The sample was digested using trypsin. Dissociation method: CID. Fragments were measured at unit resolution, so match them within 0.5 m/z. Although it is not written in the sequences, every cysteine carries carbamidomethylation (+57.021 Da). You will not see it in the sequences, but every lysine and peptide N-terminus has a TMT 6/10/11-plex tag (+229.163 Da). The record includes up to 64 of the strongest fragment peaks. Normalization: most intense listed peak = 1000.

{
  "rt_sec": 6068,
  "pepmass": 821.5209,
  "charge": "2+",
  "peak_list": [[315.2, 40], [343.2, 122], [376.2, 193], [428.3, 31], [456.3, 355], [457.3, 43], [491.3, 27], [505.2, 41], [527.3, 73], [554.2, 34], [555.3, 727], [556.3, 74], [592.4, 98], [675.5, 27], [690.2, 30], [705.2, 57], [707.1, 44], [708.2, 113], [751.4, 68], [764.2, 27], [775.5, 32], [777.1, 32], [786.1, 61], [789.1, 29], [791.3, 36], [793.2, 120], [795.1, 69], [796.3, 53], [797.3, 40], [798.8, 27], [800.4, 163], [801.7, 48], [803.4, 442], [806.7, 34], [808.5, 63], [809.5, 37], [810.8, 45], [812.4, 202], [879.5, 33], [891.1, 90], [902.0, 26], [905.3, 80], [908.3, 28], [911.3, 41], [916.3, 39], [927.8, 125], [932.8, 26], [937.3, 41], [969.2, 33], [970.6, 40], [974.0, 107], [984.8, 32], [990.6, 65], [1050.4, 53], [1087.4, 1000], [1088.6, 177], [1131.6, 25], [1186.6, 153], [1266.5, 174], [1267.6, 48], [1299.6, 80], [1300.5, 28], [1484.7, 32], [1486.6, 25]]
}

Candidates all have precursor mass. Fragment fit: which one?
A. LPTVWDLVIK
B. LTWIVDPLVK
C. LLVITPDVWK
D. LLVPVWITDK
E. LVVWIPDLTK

D fits best.

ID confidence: near certain
Assignments:
a1 315.2
b1 343.2
y1 376.2
a2 428.3
b2 456.3
b2 isotope 457.3
y2 491.3
a3 527.3
b3 555.3
b3 isotope 556.3
y3 592.4
y4 705.2
b5 751.4
precursor-H2O^2+ 812.4
y6 990.6
b7 1050.4
y7 1087.4
y7 isotope 1088.6
y8 1186.6
b9 1266.5
b9 isotope 1267.6
y9 1299.6
y9 isotope 1300.5